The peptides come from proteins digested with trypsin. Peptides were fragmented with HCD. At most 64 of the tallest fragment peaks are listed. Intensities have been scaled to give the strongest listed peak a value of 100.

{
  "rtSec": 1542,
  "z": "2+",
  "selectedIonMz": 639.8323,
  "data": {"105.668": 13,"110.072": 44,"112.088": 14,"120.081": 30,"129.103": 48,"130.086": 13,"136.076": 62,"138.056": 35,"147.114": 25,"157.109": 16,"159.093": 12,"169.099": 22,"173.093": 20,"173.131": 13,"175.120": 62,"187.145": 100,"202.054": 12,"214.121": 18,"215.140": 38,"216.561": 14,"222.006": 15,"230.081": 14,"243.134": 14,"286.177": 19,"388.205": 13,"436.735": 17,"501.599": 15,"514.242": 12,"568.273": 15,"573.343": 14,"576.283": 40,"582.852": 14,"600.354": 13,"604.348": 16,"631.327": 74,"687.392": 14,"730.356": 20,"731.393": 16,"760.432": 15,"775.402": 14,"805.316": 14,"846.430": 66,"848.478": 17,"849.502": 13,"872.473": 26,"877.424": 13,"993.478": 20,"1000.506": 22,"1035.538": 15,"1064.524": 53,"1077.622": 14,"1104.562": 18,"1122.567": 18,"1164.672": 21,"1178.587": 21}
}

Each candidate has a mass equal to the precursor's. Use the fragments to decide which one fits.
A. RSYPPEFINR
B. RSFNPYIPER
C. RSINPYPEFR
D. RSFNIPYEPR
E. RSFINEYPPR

A

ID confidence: 0.90
Ions assigned: immonium R-17 112.088, immonium F 120.081, immonium Y 136.076, y1-18 157.109, y1 175.120, y6^2 388.205, y7^2 436.735, precursor-17^2 631.327, b6 730.356, y6 775.402, y7 872.473, b7 877.424, y8 1035.538, b9 1104.562, y9 1122.567